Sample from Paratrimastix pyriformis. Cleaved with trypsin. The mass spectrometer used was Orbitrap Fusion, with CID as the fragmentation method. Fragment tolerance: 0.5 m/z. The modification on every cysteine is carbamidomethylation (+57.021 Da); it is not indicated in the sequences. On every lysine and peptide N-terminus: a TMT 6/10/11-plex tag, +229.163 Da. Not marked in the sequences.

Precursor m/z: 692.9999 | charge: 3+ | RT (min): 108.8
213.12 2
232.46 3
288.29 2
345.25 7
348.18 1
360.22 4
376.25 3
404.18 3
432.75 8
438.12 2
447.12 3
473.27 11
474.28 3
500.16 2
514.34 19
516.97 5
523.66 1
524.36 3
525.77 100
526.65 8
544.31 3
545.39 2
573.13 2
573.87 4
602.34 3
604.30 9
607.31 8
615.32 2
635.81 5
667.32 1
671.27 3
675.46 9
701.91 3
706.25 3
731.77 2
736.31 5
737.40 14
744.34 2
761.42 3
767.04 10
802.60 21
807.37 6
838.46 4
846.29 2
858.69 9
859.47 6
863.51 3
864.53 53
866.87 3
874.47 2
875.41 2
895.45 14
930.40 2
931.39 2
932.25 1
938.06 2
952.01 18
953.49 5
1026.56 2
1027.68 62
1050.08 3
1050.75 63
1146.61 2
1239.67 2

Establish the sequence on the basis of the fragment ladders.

Converting the precursor at m/z 692.9999 (3+) to neutral mass gives 2075.978 Da.

y series, C-terminal end first, starting from the mass of water plus a proton (19.018):
y2 288.29: +269.27 = a gap that could be L/I + R
y3 345.25: +56.96 = G
y4 473.27: +128.02 = Q
y5 604.30: +131.03 = M
y6 675.46: +71.16 = A
y7 838.46: +163.00 = Y
y8 953.49: +115.03 = D
y9 1050.75: +97.26 = P
Mass difference, last y ion to MH+: 1026.24 = a stretch of undetermined residues

Reading from the N-terminal end, the b series starts at a proton (1.007):
b(n) 736.31: +735.30 = a stretch of undetermined residues
b(n) 807.37: +71.06 = A
b(n) 864.53: +57.16 = G
b(n) 1027.68: +163.15 = Y
b(n) 1239.67: +211.99 = a gap that could be D + P, or L/I + V

Putting the steps together: <735.30>AGYPDYAMQG<269.27>. This is not a full sequence.

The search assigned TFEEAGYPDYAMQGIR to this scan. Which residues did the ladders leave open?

735.30 Da is (tmt)-TFEE, whose residues add up to 735.364.
269.27 Da is IR, whose residues add up to 269.185.
Peptide mass: 2075.983 Da (calculated).

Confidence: 99%
Annotated peaks: 288.29 y(2)+, 345.25 y(3)+, 473.27 y(4)+, 604.30 y(5)+, 675.46 y(6)+, 838.46 y(7)+, 953.49 y(8)+, 1050.75 y(9)+, 525.77 y(9)++, 635.81 y(11)++, 671.27 y(12)++, 736.31 b(4)+, 807.37 b(5)+, 864.53 b(6)+, 432.75 b(6)++, 1027.68 b(7)+, 514.34 b(7)++, 1239.67 b(9)+, 701.91 b(10)++, 737.40 b(11)++, 802.60 b(12)++, 866.87 b(13)++, 895.45 b(14)++, 952.01 b(15)++, 516.97 y(9)-H2O++, 607.31 b(3)+ or y(10)++, 474.28 y(4)+ M+1